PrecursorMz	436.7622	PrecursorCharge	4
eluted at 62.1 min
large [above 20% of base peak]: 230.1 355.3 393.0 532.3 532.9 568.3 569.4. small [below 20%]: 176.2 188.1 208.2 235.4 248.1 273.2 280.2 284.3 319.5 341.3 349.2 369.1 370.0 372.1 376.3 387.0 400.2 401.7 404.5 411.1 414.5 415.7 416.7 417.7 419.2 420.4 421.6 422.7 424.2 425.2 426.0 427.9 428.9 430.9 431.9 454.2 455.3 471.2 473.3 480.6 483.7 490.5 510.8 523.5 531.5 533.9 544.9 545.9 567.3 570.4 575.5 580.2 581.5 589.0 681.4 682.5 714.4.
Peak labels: 273.2 [a1] | 355.3 [y7 3+] | 372.1 [b2] | 376.3 [y1] | 393.0 [y8 3+] | 523.5 [y7-H2O 2+] | 532.3 [y7 2+] | 568.3 [b4] | 569.4 [b4 13C] | 589.0 [y8 2+] | 681.4 [b5] | 682.5 [b5 13C]
Interpretation: (+229.16)-AAPVLPTTHNHK(+229.16) (95%)
Formula: C73[13C]8H132N20[15N]2O20
Calculated mass: 1743.0197 Da
Precursor error: -0.0 ppm
Protein's organism: Homo sapiens
Measured neutral mass: 1743.020 Da
Residues whose order the peaks leave open: A1-A2, P3-V4, P6-H11

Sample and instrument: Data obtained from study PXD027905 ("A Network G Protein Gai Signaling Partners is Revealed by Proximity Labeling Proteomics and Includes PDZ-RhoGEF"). organism=Homo sapiens. Proteolysis: trypsin. For these measurements the instrument was Orbitrap Fusion and fragmentation was done by CID. Low-resolution MS/MS; allow 0.5 m/z on fragment masses.